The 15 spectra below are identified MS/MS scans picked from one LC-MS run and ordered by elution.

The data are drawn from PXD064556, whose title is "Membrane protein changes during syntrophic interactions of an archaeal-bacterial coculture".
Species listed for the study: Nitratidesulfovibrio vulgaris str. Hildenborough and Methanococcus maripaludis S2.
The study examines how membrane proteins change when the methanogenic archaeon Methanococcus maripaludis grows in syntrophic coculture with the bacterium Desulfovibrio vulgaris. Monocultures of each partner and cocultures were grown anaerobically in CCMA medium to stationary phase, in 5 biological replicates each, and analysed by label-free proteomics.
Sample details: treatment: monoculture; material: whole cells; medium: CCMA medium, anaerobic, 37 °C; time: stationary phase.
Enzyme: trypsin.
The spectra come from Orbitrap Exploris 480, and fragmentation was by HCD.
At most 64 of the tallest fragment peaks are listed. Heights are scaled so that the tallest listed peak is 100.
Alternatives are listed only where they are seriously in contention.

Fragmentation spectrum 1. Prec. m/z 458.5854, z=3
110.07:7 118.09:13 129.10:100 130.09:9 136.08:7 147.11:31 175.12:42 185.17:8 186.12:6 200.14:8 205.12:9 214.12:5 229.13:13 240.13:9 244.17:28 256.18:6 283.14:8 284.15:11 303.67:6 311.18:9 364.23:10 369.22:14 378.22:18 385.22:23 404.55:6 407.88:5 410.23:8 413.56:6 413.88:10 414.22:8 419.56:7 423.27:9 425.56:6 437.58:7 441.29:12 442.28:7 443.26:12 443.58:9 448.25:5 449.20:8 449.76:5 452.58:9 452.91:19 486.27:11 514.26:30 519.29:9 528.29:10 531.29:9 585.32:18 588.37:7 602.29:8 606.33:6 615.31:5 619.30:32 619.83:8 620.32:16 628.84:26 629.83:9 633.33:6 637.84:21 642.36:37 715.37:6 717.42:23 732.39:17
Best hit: RVEEKLGKDNSV, confident, 99%
Peak labels: y1 at 118.09; y2 at 205.12; b2 at 256.18; b6-H2O²⁺ at 369.22; b6²⁺ at 378.22; b3 at 385.22; precursor-H2O³⁺ at 452.58; precursor-NH3³⁺ at 452.91; a4 at 486.27; b4 at 514.26; b9-H2O²⁺ at 519.29; b9²⁺ at 528.29; b10²⁺ at 585.32; y6 at 619.30; b11-H2O²⁺ at 619.83; b11-NH3²⁺ at 620.32; b11²⁺ at 628.84; b5 at 642.36; y7-NH3 at 715.37; y7 at 732.39

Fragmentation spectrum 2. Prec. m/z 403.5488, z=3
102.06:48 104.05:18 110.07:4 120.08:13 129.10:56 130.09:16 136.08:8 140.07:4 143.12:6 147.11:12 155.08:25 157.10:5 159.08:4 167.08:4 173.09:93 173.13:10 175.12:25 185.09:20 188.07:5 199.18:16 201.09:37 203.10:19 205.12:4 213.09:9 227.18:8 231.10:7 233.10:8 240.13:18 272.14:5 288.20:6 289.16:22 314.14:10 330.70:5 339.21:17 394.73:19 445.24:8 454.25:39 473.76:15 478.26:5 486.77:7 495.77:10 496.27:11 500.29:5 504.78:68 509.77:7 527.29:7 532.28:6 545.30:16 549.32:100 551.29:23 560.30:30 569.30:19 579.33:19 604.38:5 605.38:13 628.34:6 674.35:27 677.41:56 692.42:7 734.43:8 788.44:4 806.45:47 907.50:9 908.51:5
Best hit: AETTEKFLNR, confident, 99%
Peak labels: imm(E) at 102.06; imm(F) at 120.08; a2 at 173.09; y1 at 175.12; int. TT-H2O at 185.09; b2 at 201.09; int. TT at 203.10; int. ET-H2O at 213.09; int. ET at 231.10; y2-NH3 at 272.14; y2 at 289.16; y5-NH3²⁺ at 330.70; y5²⁺ at 339.21; y6-H2O²⁺ at 394.73; y7-H2O²⁺ at 445.24; y7²⁺ at 454.25; y8-H2O²⁺ at 495.77; y8-NH3²⁺ at 496.27; y8²⁺ at 504.78; y4-NH3 at 532.28; y4 at 549.32; y9-H2O²⁺ at 560.30; y9²⁺ at 569.30; y5 at 677.41; y6-H2O at 788.44; y6 at 806.45; y7 at 907.50

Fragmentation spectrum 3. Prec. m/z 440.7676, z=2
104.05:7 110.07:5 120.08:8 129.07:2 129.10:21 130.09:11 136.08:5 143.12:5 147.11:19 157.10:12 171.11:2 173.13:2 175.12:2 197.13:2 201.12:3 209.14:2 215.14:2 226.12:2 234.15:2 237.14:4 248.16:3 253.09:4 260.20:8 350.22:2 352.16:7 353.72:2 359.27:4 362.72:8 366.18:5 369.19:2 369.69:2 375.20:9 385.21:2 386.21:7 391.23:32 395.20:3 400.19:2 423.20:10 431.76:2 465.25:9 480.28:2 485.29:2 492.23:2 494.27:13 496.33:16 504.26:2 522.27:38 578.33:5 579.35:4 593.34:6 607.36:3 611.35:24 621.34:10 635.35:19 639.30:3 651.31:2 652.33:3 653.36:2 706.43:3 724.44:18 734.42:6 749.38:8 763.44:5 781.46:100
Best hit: VGLDHVLK, confident, 99%
Peak labels: imm(H) at 110.07; a2 at 129.10; y1-NH3 at 130.09; int. GL-CO at 143.12; y1 at 147.11; b2 at 157.10; int. GL at 171.11; int. HV-CO at 209.14; int. HV at 237.14; int. DH at 253.09; y2 at 260.20; int. HVL at 350.22; int. DHV at 352.16; y6-H2O²⁺ at 353.72; y3 at 359.27; y6²⁺ at 362.72; int. LDH at 366.18; b4 at 385.21; y7²⁺ at 391.23; int. GLDH at 423.20; precursor-H2O²⁺ at 431.76; int. LDHV at 465.25; a5 at 494.27; y4 at 496.33; b5-H2O at 504.26; b5 at 522.27; y5-H2O at 593.34; y5 at 611.35; b6 at 621.34; y6-H2O at 706.43; y6 at 724.44; b7 at 734.42; y7-H2O at 763.44; y7 at 781.46

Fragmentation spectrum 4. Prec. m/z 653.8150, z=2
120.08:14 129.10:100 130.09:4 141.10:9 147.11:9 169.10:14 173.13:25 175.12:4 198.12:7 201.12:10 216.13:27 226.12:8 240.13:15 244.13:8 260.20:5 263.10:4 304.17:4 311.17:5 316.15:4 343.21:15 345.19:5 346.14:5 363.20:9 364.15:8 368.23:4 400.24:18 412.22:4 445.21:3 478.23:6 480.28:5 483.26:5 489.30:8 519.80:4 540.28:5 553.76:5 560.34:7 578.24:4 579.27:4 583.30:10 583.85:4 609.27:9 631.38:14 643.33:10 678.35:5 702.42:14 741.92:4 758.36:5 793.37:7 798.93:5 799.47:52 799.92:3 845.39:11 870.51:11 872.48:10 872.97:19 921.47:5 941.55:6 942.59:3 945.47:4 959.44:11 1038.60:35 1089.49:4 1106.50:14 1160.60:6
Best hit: SIFNSDYHPAR, confident, 99%
Peak labels: imm(F) at 120.08; a2 at 173.13; y1 at 175.12; b2 at 201.12; y3 at 343.21; b4-NH3 at 445.21; y9²⁺ at 553.76; y5 at 643.33; y6 at 758.36; y7 at 845.39; y8 at 959.44; y9 at 1106.50

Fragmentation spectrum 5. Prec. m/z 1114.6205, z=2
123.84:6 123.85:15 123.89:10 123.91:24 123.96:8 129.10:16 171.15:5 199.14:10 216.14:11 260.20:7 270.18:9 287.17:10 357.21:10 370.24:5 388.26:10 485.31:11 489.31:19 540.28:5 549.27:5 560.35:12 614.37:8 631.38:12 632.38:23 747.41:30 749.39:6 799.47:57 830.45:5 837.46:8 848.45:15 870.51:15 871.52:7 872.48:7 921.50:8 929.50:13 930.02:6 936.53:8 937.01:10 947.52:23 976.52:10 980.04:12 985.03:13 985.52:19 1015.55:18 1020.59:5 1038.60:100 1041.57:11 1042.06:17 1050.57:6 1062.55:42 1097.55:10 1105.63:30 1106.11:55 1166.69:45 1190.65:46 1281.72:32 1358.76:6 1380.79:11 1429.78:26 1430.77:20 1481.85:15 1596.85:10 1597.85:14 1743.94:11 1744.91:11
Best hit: VVASKFDTVDKPAAPAAATQLK, confident, 99%
Peak labels: y1-H2O at 129.10; a2 at 171.15; b2 at 199.14; int. SK at 216.14; y2 at 260.20; b3 at 270.18; int. ASK at 287.17; b4 at 357.21; y3-H2O at 370.24; y3 at 388.26; b5 at 485.31; y4 at 489.31; int. PAAATQ at 540.28; y5 at 560.35; b6-H2O at 614.37; y6 at 631.38; b6 at 632.38; b7 at 747.41; y8 at 799.47; b8-H2O at 830.45; b8 at 848.45; y9 at 870.51; y17²⁺ at 872.48; b9-H2O at 929.50; y18²⁺ at 936.53; b9 at 947.52; b20-NH3²⁺ at 976.52; y19²⁺ at 980.04; b20²⁺ at 985.03; b20²⁺ M+1 at 985.52; y20²⁺ at 1015.55; y11-H2O at 1020.59; y11 at 1038.60; b21²⁺ at 1041.57; b10 at 1062.55; precursor-H2O²⁺ at 1105.63; precursor-NH3²⁺ at 1106.11; y12 at 1166.69; b11 at 1190.65; y13 at 1281.72; y14 at 1380.79; b14 at 1429.78; y15 at 1481.85; y16 at 1596.85; b16 at 1597.85; y17 at 1743.94

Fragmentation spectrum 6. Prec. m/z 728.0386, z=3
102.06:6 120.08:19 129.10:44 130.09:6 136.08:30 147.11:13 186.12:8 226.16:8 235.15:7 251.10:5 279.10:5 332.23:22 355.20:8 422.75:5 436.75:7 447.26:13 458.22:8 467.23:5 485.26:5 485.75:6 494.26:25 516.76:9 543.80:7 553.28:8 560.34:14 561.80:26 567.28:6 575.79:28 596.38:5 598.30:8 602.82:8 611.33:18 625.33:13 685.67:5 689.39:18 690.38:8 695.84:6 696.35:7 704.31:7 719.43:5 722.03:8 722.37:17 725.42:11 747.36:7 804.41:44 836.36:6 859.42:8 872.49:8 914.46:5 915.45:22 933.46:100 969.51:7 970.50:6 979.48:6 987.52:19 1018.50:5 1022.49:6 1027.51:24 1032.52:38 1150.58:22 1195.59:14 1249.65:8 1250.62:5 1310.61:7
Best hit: KPEKLEFDYVEDEIDGKK, confident, 99%
Peak labels: imm(E) at 102.06; imm(F) at 120.08; y1-H2O at 129.10; y1-NH3 at 130.09; imm(Y) at 136.08; y1 at 147.11; int. GK at 186.12; b2 at 226.16; int. DY-CO at 251.10; int. DY at 279.10; y3 at 332.23; b3 at 355.20; b7²⁺ at 436.75; y4 at 447.26; y8-H2O²⁺ at 458.22; y8²⁺ at 467.23; b8-H2O²⁺ at 485.26; b8-NH3²⁺ at 485.75; b8²⁺ at 494.26; y9²⁺ at 516.76; y5 at 560.34; b9-NH3²⁺ at 567.28; b9²⁺ at 575.79; b5 at 596.38; y10²⁺ at 598.30; b10²⁺ at 625.33; y6 at 689.39; precursor-H2O³⁺ at 722.03; precursor-NH3³⁺ at 722.37; b6 at 725.42; b12²⁺ at 747.36; y7 at 804.41; b14-H2O²⁺ at 859.42; b7 at 872.49; y15²⁺ at 914.46; y8-H2O at 915.45; y8 at 933.46; b8-H2O at 969.51; b8-NH3 at 970.50; b8 at 987.52; b17²⁺ at 1018.50; y17²⁺ at 1027.51; y9 at 1032.52; b9 at 1150.58; y10 at 1195.59; b10 at 1249.65; y11 at 1310.61

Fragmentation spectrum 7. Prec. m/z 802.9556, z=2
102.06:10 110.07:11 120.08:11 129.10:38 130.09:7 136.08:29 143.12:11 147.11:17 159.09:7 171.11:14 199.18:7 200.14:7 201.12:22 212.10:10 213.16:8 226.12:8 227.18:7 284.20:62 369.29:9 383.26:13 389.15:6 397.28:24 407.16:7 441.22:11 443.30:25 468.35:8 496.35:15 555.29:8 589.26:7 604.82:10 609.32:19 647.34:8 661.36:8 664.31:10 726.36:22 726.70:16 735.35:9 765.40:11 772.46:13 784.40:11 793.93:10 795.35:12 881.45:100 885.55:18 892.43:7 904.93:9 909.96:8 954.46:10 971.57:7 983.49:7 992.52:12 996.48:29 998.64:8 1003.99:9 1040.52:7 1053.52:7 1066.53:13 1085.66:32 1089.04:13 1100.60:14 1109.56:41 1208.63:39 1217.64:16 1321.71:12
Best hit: GLLIVLDPHNSEVAK, confident, 99%
Peak labels: imm(E) at 102.06; imm(H) at 110.07; y1-H2O at 129.10; y1-NH3 at 130.09; a2 at 143.12; y1 at 147.11; b2 at 171.11; int. LL-CO at 199.18; y2-H2O at 200.14; y2-NH3 at 201.12; int. IV at 213.16; int. LL at 227.18; b3 at 284.20; a4 at 369.29; b4 at 397.28; a5 at 468.35; b5 at 496.35; y10²⁺ at 555.29; y11²⁺ at 604.82; y6 at 647.34; y12²⁺ at 661.36; int. PHNSEV at 664.31; y7 at 784.40; y8 at 881.45; y9 at 996.48; y10 at 1109.56; y11 at 1208.63; y12 at 1321.71

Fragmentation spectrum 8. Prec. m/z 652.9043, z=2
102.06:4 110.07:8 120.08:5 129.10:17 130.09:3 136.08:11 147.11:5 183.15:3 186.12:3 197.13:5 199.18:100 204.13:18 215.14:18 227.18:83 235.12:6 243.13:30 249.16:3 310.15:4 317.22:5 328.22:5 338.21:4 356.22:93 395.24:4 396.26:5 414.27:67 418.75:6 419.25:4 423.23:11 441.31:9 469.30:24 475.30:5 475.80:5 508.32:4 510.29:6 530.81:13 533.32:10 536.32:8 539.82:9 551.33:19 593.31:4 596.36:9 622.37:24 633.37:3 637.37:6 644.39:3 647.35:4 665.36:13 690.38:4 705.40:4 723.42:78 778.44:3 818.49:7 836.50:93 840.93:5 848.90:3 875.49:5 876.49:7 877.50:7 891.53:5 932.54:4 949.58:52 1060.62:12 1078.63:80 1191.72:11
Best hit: ILEILTAHPLGK, confident, 99%
Peak labels: imm(E) at 102.06; imm(H) at 110.07; y1-H2O at 129.10; y1-NH3 at 130.09; y1 at 147.11; y2-H2O at 186.12; int. LT-H2O at 197.13; a2 at 199.18; y2 at 204.13; int. LT at 215.14; b2 at 227.18; int. HP at 235.12; int. LE at 243.13; int. TAH at 310.15; y3 at 317.22; a3 at 328.22; b3-H2O at 338.21; b3 at 356.22; y4-H2O at 396.26; y4 at 414.27; y8²⁺ at 418.75; int. LTAH at 423.23; a4 at 441.31; b4 at 469.30; y9²⁺ at 475.30; y9²⁺ M+1 at 475.80; y10-H2O²⁺ at 530.81; y10²⁺ at 539.82; y5 at 551.33; y11²⁺ at 596.36; y6 at 622.37; precursor-NH3²⁺ at 644.39; y7-H2O at 705.40; y7 at 723.42; y8-H2O at 818.49; y8 at 836.50; b8 at 891.53; y9 at 949.58; y10-H2O at 1060.62; y10 at 1078.63; y11 at 1191.72

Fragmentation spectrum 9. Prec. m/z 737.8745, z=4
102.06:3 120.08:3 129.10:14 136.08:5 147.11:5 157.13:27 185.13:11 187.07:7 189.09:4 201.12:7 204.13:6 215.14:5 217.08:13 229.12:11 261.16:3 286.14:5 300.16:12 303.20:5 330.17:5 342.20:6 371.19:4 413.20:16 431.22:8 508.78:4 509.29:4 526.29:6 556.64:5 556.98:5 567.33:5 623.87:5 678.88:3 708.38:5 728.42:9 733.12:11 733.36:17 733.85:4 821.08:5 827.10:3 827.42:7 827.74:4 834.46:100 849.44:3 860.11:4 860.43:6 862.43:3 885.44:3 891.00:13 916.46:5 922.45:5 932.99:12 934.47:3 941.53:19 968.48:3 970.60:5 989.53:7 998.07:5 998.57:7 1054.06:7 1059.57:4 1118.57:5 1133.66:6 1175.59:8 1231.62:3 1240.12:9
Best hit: ALDAVENEEISEEKIEEEFKNLKNK, fairly confident, 90%
Peak labels: imm(E) at 102.06; imm(F) at 120.08; y1-H2O at 129.10; y1 at 147.11; a2 at 157.13; b2 at 185.13; y2 at 261.16; int. DAV at 286.14; b3 at 300.16; int. EIS at 330.17; b4 at 371.19; precursor-H2O⁴⁺ at 733.36; y21³⁺ at 860.11; y15²⁺ at 932.99; y16²⁺ at 989.53; y17²⁺ at 1054.06; y18²⁺ at 1118.57; y19²⁺ at 1175.59; y20-NH3²⁺ at 1231.62; y20²⁺ at 1240.12

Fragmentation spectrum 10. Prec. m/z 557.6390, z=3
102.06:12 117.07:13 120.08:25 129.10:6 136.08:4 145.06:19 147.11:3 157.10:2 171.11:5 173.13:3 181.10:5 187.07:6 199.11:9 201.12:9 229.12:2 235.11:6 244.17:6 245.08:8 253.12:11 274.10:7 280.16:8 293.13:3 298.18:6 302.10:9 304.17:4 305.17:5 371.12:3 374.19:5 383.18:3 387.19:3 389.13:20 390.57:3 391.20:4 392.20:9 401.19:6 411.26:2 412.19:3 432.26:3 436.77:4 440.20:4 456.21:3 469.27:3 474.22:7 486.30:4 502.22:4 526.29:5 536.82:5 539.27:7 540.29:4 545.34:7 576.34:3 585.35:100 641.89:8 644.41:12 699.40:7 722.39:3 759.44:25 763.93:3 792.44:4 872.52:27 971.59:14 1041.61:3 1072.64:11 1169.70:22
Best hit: SGEDIPTVLDVLREK, confident, 99%
Peak labels: imm(E) at 102.06; a2 at 117.07; y1-H2O at 129.10; b2 at 145.06; y1 at 147.11; int. PT-CO at 171.11; int. TV-CO at 173.13; int. PT-H2O at 181.10; int. GE at 187.07; int. PT at 199.11; int. TV at 201.12; int. DI at 229.12; int. ED at 245.08; b3 at 274.10; int. PTV-H2O at 280.16; int. PTV at 298.18; int. GED at 302.10; b4-H2O at 371.12; b4 at 389.13; int. IPTV at 411.26; y3 at 432.26; y7²⁺ at 436.77; a5 at 474.22; y8²⁺ at 486.30; b5 at 502.22; int. PTVLD at 526.29; y9²⁺ at 536.82; y4 at 545.34; y10-H2O²⁺ at 576.34; y10²⁺ at 585.35; y11²⁺ at 641.89; y5 at 644.41; y12²⁺ at 699.40; y6 at 759.44; y13²⁺ at 763.93; y14²⁺ at 792.44; y7 at 872.52; y8 at 971.59; y9 at 1072.64; y10 at 1169.70

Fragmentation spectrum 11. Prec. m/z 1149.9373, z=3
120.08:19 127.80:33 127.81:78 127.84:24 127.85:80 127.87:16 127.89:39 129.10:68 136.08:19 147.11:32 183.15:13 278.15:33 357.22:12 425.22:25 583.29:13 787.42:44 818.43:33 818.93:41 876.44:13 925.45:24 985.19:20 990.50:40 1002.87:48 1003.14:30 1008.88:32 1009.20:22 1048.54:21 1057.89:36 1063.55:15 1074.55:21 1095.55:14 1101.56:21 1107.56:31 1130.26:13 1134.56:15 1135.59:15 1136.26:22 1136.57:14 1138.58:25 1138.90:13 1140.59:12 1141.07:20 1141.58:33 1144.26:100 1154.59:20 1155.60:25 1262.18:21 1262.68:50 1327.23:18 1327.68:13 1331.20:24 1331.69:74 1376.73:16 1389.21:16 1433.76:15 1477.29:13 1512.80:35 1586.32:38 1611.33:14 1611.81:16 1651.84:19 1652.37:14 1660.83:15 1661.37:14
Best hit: KVETTIDLGLAGRDEVDRGVVAIDEVNSAFMK, fairly confident, 90%
Peak labels: imm(F) at 120.08; y1-H2O at 129.10; y1 at 147.11; y2 at 278.15; b3 at 357.22; y3 at 425.22; y5 at 583.29; b7 at 787.42; y15²⁺ at 818.43; y15²⁺ M+1 at 818.93; y8 at 925.45; precursor-NH3³⁺ at 1144.26; b24²⁺ at 1262.18; b24²⁺ M+1 at 1262.68; y25²⁺ at 1331.20; y25²⁺ M+1 at 1331.69; y31-NH3²⁺ at 1651.84

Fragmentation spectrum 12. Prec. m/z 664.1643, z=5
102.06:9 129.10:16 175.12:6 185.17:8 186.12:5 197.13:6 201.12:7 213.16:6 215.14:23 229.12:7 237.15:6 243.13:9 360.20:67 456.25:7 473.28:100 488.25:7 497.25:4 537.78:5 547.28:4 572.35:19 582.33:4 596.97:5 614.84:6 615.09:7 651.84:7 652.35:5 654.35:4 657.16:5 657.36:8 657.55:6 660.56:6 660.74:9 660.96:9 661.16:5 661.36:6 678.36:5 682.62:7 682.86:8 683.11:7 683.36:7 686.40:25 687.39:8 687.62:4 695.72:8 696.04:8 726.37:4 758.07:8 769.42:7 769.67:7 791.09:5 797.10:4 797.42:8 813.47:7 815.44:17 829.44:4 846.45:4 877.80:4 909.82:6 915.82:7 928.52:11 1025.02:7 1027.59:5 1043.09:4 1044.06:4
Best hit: ELNEKIHEVLDENKDLEKLVLENVLGQR, fairly confident, 90%
Peak labels: a1 at 102.06; y1 at 175.12; int. VL-CO at 185.17; int. EV-CO at 201.12; int. VL at 213.16; a2 at 215.14; int. EV at 229.12; y4²⁺ at 237.15; b2 at 243.13; y3 at 360.20; y4-NH3 at 456.25; y4 at 473.28; b8-H2O²⁺ at 488.25; b8²⁺ at 497.25; b9-H2O²⁺ at 537.78; y5 at 572.35; b11-H2O²⁺ at 651.84; precursor-H2O⁵⁺ at 660.56; y6 at 686.40; b18³⁺ at 726.37; b20³⁺ at 797.10; y7-H2O at 797.42; y14²⁺ at 813.47; y7 at 815.44; b7-H2O at 846.45; b22³⁺ at 877.80; b23³⁺ at 915.82; y8 at 928.52; b17²⁺ at 1025.02; y9 at 1027.59

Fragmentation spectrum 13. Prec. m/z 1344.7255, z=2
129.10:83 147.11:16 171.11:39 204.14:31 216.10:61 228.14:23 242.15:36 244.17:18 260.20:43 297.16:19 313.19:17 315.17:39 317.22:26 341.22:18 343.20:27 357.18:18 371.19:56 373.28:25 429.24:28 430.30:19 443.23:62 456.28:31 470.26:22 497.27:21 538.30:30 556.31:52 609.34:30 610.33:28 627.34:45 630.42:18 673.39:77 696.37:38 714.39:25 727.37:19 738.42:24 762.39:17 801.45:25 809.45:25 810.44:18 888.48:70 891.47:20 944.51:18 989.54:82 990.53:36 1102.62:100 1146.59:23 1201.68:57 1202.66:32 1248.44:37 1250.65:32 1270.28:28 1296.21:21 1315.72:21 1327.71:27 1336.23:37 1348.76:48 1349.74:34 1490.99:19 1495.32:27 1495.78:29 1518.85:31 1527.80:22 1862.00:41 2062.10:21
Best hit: NTVQLASINDNGLFVLTSQGGELLGK, confident, 99%
Peak labels: y1-H2O at 129.10; y1 at 147.11; int. GL at 171.11; y2 at 204.14; b2 at 216.10; int. VQ at 228.14; int. QL at 242.15; b3-H2O at 297.16; b3 at 315.17; y3 at 317.22; int. VQL at 341.22; int. GGEL at 357.18; y4 at 430.30; b4 at 443.23; b5-H2O at 538.30; b5 at 556.31; b6-H2O at 609.34; b6-NH3 at 610.33; b6 at 627.34; y7 at 673.39; b7-H2O at 696.37; b7 at 714.39; y8 at 801.45; b8-H2O at 809.45; b8-NH3 at 810.44; y9 at 888.48; y10 at 989.54; y11 at 1102.62; y12 at 1201.68; y13 at 1348.76; y15 at 1518.85; y18 at 1862.00; y20 at 2062.10

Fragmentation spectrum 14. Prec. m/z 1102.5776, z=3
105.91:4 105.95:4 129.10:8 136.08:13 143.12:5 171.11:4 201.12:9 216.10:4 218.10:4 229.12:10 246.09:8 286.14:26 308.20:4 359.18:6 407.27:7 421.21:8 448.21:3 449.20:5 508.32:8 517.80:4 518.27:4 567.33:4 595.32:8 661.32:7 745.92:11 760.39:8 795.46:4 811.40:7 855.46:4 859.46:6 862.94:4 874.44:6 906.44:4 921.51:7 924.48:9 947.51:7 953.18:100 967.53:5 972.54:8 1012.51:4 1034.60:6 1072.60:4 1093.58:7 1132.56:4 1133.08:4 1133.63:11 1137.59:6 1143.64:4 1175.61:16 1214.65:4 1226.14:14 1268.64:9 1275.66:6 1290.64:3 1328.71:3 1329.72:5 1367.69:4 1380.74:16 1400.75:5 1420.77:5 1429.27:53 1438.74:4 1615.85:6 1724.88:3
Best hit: DLGYPPLVTPTSQIVGTQAVMNVLTDERYK, confident, 99%
Peak labels: y1-H2O at 129.10; imm(Y) at 136.08; int. LG-CO at 143.12; int. LG at 171.11; a2 at 201.12; int. SQ at 216.10; b2 at 229.12; b3 at 286.14; int. PPL at 308.20; int. PPLV at 407.27; a4 at 421.21; b4 at 449.20; int. PPLVT at 508.32; y4 at 595.32; y6 at 811.40; b8 at 855.46; y15²⁺ at 862.94; y7 at 924.48; y9 at 1137.59; y21²⁺ at 1175.61; y22²⁺ at 1226.14; y10 at 1268.64; y23²⁺ at 1275.66; y11 at 1367.69; y25²⁺ at 1380.74; y26²⁺ at 1429.27; y12 at 1438.74; y15 at 1724.88
Probably co-isolated: NMITGASQADAAVLVVNVDDAK (2+, m/z 1101.56): b2 at 246.09; b3 at 359.18; y4 at 448.21; y6 at 661.32; y7 at 760.39; y8 at 859.46; y9 at 972.54; y13 at 1328.71

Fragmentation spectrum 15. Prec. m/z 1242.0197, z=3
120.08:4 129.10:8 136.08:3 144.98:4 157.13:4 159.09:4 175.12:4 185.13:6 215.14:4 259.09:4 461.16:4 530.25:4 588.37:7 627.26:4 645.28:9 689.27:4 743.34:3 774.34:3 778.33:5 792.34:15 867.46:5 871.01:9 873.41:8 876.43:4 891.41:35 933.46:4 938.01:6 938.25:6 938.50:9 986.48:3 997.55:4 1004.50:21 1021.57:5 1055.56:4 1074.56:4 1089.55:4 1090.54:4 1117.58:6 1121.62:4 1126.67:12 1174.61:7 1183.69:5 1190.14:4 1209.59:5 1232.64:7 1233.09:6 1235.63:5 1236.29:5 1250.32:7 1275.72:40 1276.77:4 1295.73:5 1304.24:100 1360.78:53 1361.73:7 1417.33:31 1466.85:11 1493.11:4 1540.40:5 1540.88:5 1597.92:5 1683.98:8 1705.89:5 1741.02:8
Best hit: AIEESDFVIIGPSNPITSIGPILSISEIKDALKEK, fairly confident, 90%
Peak labels: imm(F) at 120.08; y1-H2O at 129.10; a2 at 157.13; b2 at 185.13; int. IT at 215.14; int. EE at 259.09; int. EESD at 461.16; b5 at 530.25; y5 at 588.37; b6-H2O at 627.26; b6 at 645.28; b7-H2O at 774.34; b7 at 792.34; y16²⁺ at 871.01; b8-H2O at 873.41; b8 at 891.41; b9-H2O at 986.48; b9 at 1004.50; b10 at 1117.58; y21²⁺ at 1126.67; b11 at 1174.61; y22²⁺ at 1183.69; y24²⁺ at 1275.72; y25-NH3²⁺ at 1295.73; y25²⁺ at 1304.24; y12 at 1360.78; y27²⁺ at 1417.33; y28²⁺ at 1466.85; y29²⁺ at 1540.40; y30²⁺ at 1597.92; y15 at 1683.98; y16 at 1741.02